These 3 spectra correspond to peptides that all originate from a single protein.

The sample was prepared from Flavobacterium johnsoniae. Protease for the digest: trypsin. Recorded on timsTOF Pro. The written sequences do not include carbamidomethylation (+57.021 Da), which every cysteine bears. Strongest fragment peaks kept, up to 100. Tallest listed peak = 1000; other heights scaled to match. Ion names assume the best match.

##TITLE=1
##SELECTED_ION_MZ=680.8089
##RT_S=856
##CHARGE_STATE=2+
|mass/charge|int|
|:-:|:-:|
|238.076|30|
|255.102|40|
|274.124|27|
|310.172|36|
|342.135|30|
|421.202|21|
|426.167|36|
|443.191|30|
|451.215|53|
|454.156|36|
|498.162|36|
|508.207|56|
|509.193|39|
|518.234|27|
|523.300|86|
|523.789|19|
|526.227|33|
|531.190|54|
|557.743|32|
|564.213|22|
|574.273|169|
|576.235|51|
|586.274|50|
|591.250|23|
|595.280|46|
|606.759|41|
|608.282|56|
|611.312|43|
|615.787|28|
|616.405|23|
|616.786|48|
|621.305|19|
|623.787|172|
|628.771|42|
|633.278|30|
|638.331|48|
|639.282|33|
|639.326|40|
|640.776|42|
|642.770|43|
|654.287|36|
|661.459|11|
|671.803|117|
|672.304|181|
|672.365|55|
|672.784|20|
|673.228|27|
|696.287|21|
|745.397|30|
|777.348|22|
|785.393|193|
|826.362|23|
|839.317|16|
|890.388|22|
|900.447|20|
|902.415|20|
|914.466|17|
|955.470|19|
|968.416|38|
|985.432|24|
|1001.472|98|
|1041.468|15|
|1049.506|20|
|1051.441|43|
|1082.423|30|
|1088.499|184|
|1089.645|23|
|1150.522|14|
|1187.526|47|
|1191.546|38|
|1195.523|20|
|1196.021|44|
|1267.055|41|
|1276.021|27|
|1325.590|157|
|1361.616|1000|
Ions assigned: 310.172 = y2, 342.135 = b4-18, 443.191 = b5-18, 523.300 = y4, 526.227 = b10(2+), 576.235 = b6, 586.274 = y10-18(2+), 595.280 = y10(2+), 621.305 = y5-17, 623.787 = y11(2+), 638.331 = y5, 671.803 = parent-18(2+), 672.304 = parent-17(2+), 785.393 = y6, 1001.472 = y8, 1051.441 = b10, 1088.499 = y9
Proposed peptide: NGTSTDFDGRYK
ID confidence: very high, 99%
Alternatives: nothing close

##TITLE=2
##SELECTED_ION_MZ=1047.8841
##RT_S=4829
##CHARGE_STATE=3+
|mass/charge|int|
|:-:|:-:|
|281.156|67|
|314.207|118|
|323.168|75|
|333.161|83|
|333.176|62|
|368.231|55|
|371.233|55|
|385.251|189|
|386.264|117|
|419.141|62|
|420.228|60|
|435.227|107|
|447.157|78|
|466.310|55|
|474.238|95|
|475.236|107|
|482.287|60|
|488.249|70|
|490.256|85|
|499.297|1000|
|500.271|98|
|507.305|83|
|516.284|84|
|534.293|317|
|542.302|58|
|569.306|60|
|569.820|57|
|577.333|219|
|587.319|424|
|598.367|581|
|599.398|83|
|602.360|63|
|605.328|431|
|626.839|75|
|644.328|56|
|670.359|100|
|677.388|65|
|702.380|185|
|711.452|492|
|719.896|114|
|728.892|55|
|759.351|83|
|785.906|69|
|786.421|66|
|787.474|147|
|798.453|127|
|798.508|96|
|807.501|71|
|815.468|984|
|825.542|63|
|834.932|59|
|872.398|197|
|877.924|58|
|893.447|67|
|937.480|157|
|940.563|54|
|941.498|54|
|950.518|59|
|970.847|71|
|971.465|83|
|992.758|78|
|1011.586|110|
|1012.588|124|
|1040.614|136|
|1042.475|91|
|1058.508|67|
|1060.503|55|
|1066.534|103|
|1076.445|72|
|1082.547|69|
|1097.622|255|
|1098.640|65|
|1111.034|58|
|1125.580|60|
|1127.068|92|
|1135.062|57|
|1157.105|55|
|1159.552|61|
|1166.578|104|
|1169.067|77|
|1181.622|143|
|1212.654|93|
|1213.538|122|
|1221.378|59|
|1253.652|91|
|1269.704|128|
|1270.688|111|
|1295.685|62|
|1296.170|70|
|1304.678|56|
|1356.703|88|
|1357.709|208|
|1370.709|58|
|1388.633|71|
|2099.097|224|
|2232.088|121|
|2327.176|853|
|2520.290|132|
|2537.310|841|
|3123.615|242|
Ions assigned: 314.207 = b3, 368.231 = y3-17, 371.233 = b4, 385.251 = y3, 419.141 = int TSDD, 499.297 = y4, 516.284 = b5-18, 534.293 = b5, 577.333 = a6, 587.319 = b6-18, 598.367 = y5, 605.328 = b6, 626.839 = y12-17(2+), 702.380 = b7, 711.452 = y6, 785.906 = y15(2+), 787.474 = a8, 807.501 = y7-17, 815.468 = b8, 877.924 = y17-18(2+), 1011.586 = b10, 1012.588 = b10 iso1, 1040.614 = y9, 1097.622 = y10, 1212.654 = y11, 1295.685 = y26-18(2+), 1296.170 = y26-17(2+), 1304.678 = y26(2+), 1356.703 = y13, 2327.176 = y23, 2520.290 = y25-17, 2537.310 = y25
Proposed peptide: TIVGYAPIPVSGLTSDDVSGDGTDILVNPLR
ID confidence: very high, 99%
Alternatives: nothing close

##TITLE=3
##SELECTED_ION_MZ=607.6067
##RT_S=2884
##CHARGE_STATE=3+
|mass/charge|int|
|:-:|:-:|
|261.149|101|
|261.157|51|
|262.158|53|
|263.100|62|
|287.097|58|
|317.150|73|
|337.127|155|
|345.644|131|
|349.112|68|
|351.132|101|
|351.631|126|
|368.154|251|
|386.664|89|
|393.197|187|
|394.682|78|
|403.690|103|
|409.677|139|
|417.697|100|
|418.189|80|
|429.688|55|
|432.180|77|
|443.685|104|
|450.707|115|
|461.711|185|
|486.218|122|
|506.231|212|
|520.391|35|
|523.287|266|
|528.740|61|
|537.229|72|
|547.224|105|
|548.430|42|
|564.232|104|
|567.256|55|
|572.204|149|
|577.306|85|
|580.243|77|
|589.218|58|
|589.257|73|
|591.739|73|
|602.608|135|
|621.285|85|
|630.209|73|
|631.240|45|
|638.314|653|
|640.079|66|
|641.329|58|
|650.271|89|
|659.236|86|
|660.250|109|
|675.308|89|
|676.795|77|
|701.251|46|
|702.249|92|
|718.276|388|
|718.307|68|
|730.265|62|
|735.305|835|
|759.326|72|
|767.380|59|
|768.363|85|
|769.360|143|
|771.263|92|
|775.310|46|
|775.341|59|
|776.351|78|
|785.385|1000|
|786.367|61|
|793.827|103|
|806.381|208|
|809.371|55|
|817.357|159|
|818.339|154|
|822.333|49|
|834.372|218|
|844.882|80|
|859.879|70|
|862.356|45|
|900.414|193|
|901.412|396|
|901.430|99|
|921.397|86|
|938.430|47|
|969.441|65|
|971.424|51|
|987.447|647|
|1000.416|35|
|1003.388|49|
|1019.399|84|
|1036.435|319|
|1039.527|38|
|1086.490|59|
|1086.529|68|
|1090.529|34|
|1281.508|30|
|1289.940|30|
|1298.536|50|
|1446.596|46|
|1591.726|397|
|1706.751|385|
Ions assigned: 261.157 = y3, 263.100 = int DF, 287.097 = b3, 368.154 = b6(2+), 393.197 = y7(2+), 417.697 = b7(2+), 450.707 = y8(2+), 523.287 = y5, 621.285 = y6-17, 638.314 = y6, 718.276 = b6-17, 735.305 = b6, 767.380 = y7-18, 768.363 = y7-17, 785.385 = y7, 806.381 = a7, 817.357 = b7-17, 834.372 = b7, 844.882 = y15-18(2+), 900.414 = y8, 921.397 = b8, 969.441 = y9-18, 987.447 = y9, 1019.399 = b9-17, 1036.435 = b9, 1086.529 = y10, 1281.508 = b11-17, 1298.536 = b11, 1591.726 = y14, 1706.751 = y15
Proposed peptide: NDGRYEVSDFDYVGGK
ID confidence: very high, 99%
Alternatives: nothing close

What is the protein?
TonB-linked outer membrane protein, SusC/RagA family (SAMN05444388_103166, A0A1M5KPX7).

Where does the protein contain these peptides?
NGTSTDFDGRYK (60-71), TIVGYAPIPVSGLTSDDVSGDGTDILVNPLR (409-439), NDGRYEVSDFDYVGGK (832-847).

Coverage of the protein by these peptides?
They cover 59 of 1080 residues (5%).